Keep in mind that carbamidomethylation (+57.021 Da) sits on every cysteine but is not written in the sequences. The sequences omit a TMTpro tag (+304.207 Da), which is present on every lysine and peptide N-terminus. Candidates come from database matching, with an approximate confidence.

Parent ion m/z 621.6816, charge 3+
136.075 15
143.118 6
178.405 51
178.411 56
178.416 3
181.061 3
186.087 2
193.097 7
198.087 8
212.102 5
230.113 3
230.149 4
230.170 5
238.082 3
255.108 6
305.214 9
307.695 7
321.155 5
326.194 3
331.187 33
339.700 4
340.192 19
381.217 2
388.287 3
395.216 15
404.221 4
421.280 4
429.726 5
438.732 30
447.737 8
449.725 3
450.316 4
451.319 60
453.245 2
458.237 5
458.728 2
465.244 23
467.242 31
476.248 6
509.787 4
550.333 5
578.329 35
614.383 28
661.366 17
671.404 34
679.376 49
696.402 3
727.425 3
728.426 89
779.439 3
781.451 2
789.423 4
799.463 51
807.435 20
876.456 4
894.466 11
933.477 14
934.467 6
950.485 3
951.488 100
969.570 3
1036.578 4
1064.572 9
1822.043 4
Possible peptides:
* CLTQSGIAGGYK	high, 99%
PTMs: only the fixed ones | Formula: C69[13C]14H137N17[15N]4O24S | Calculated monoisotopic mass: 1862.0217 Da | Share of listed intensity explained: 63% | Cleavages seen: 11 of 11 | From protein: Sorcin (SRI, P30626) | Taxon: Homo sapiens | Precursor neutral mass: 1862.023 Da
Peak identities:
136.075 15 imm. Y
143.118 6 none
178.405 51 none
178.411 56 none
178.416 3 none
181.061 3 none
186.087 2 AGG internal
193.097 7 none
198.087 8 none
212.102 5 TQ-H2O internal
230.113 3 TQ internal
230.149 4 none
230.170 5 none
238.082 3 none
255.108 6 none
305.214 9 intact tag
307.695 7 y2++
321.155 5 none
326.194 3 none
331.187 33 none
339.700 4 none
340.192 19 none
381.217 2 none
388.287 3 none
395.216 15 none
404.221 4 none
421.280 4 none
429.726 5 none
438.732 30 none
447.737 8 none
449.725 3 none
450.316 4 none
451.319 60 y1
453.245 2 none
458.237 5 none
458.728 2 none
465.244 23 b1
467.242 31 none
476.248 6 none
509.787 4 none
550.333 5 a2
578.329 35 b2
614.383 28 y2
661.366 17 b3-H2O
671.404 34 y3
679.376 49 b3
696.402 3 none
727.425 3 none
728.426 89 y4
779.439 3 a4
781.451 2 none
789.423 4 b4-H2O
799.463 51 y5
807.435 20 b4
876.456 4 b5-H2O
894.466 11 b5
933.477 14 b6-H2O
934.467 6 b6-NH3
950.485 3 none
951.488 100 b6
969.570 3 y7
1036.578 4 a7
1064.572 9 b7
1822.043 4 none

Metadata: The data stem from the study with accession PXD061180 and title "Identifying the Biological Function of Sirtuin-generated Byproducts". organism=Homo sapiens. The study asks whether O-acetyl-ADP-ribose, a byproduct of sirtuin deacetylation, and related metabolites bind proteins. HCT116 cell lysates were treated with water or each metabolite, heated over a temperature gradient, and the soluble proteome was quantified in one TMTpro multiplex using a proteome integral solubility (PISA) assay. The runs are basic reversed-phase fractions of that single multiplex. HCT116 NP-40 lysates treated 30 min with 1 mM metabolite or water, heated 48-58 °C, soluble fraction pooled, SP3 trypsin/LysC digestion, TMTpro labelling, basic RP fractionation (12 fractions), nanoLC-MS/MS on Orbitrap Fusion Lumos, HCD MS2. enzyme=trypsin. Mass spectrometer Orbitrap Fusion Lumos, fragmentation HCD.